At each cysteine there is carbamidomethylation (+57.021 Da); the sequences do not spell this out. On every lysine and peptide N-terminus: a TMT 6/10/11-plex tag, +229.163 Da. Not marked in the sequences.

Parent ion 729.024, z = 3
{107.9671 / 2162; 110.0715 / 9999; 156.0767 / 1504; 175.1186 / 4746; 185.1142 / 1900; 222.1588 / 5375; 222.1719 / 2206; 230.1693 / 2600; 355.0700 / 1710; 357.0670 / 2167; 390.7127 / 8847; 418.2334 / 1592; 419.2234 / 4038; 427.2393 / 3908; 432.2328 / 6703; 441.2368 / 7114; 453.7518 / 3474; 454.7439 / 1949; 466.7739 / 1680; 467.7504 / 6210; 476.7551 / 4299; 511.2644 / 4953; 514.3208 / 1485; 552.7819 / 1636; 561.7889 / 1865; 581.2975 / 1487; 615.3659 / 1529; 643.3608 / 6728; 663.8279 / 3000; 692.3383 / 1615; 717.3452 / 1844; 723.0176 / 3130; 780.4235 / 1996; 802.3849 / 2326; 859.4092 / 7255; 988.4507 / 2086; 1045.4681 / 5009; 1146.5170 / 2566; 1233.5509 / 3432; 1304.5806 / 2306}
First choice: GQVEHTASTGEGPVNAMDR (prob. 99%)
Modifications: only the fixed ones
Calculated monoisotopic mass: 2184.0432 Da
Intensity explained: 72%
Bond coverage: 11 of 18
Fragment ions:
| m/z | ion |
|---|---|
| 110.0715 | imm(H) |
| 175.1186 | y1 |
| 230.1693 | intact tag |
| 390.7127 | b5++ |
| 432.2328 | b6-H2O++ |
| 441.2368 | b6++ |
| 467.7504 | b7-H2O++ |
| 476.7551 | b7++ |
| 511.2644 | b8-H2O++ |
| 514.3208 | b3 |
| 561.7889 | b9-H2O++ |
| 615.3659 | a4 |
| 643.3608 | b4 |
| 663.8279 | b11++ |
| 692.3383 | b12++ |
| 723.0176 | p-H2O+++ |
| 780.4235 | b5 |
| 802.3849 | y7 |
| 859.4092 | y8 |
| 988.4507 | y9 |
| 1045.4681 | y10 |
| 1146.5170 | y11 |
| 1233.5509 | y12 |
| 1304.5806 | y13 |

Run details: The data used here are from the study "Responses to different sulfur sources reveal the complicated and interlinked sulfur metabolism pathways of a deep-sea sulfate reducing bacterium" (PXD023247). Taxon: Oceanidesulfovibrio marinus. Sample conditions: run type: fraction series; strain: CS1; material: cells. The digestion used trypsin. Acquired on Q Exactive Plus with HCD.